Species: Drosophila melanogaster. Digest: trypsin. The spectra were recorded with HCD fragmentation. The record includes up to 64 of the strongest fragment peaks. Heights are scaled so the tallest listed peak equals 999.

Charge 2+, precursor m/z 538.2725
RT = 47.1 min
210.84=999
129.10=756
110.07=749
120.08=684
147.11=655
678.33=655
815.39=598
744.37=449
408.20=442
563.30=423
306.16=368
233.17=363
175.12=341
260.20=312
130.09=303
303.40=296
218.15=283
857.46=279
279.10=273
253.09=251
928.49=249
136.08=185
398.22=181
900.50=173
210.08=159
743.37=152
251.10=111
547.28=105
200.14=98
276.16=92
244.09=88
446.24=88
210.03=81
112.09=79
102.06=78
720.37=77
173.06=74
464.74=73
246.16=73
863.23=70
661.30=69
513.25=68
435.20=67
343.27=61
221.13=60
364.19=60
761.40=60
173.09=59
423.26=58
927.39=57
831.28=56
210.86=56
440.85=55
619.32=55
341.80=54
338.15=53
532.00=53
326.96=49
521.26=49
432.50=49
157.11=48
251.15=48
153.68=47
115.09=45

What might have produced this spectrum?
FLHDKEMR
Probability correct: 99%

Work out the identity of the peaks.
175.12 -> y1 +R, 306.16 -> y2 +M, 435.20 -> y3 +E, 563.30 -> y4 +K, 678.33 -> y5 +D, 815.39 -> y6 +H, 408.20 -> y6^2+, 464.74 -> y7^2+ +L, 398.22 -> b3 +FLH, 513.25 -> b4 +D, 157.11 -> y1-H2O, 661.30 -> y5-NH3, 233.17 -> a2, 102.06 -> imm(E), 110.07 -> imm(H), 112.09 -> imm(R-NH3), 120.08 -> imm(F)